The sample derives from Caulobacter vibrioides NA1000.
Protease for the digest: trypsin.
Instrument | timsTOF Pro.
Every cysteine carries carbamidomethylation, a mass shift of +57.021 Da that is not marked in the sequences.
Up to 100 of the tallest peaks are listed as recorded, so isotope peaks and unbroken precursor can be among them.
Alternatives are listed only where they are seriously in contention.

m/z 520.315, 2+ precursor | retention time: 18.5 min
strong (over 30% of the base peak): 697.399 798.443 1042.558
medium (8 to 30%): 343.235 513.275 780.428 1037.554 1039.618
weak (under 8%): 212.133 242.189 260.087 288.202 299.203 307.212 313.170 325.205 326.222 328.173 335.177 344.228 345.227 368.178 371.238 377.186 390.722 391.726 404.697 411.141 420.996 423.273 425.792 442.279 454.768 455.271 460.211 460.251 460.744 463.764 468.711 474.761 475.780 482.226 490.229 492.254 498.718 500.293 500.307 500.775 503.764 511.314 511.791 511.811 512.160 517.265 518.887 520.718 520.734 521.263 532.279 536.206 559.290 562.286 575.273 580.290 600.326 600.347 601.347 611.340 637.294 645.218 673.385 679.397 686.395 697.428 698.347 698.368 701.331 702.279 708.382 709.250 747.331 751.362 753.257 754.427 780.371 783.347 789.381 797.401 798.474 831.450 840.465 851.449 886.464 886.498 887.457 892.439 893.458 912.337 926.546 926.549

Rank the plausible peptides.
IKTPTGAPVR
Confidence: 99%

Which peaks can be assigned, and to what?
- b2, 242.19
- b3, 343.24
- y3, 371.24
- y8-H2O++, 390.72
- y4, 442.28
- y9-H2O++, 454.77
- y9-H2O++ 13C, 455.27
- p-H2O++, 511.31
- p-NH3++, 511.81
- y6, 600.35
- y7-H2O, 679.40
- y7, 697.40
- y8-H2O, 780.43
- y8, 798.44
- y9, 926.55

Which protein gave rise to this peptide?
2-dehydro-3-deoxyphosphooctonate aldolase (kdsA, B8H5A9), residues 15 to 24.